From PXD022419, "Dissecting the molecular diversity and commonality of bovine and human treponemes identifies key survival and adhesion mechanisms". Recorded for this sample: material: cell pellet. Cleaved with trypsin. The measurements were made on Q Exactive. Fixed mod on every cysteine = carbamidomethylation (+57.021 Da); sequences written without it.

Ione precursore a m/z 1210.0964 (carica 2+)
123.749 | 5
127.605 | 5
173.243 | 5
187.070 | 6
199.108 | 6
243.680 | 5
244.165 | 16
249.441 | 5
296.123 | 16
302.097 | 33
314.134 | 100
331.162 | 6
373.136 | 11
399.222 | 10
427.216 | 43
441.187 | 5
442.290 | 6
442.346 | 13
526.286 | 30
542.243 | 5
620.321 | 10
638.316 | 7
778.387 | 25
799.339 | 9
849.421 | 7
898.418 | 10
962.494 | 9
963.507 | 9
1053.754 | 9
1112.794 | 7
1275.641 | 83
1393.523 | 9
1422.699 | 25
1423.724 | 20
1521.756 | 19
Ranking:
* DADAPTDIVVFPTDIAGTTTSSPK: 90%
Molecular formula: C105H167N25O40 | Calculated mass: 2418.1802 Da | Precursor error: -0.8 ppm | Bonds covered: 12 of 23
Marked peaks:
b2 187.070
internal PT 199.108
y2 244.165
internal PTD-H2O 296.123
b3 302.097
internal PTD 314.134
b4 373.136
internal PTDI 427.216
internal PTDIV 526.286
y6 620.321
y13++ 638.316
y8 778.387
b8 799.339
y9 849.421
b9 898.418
y10 962.494
y13 1275.641
y14 1422.699
y15 1521.756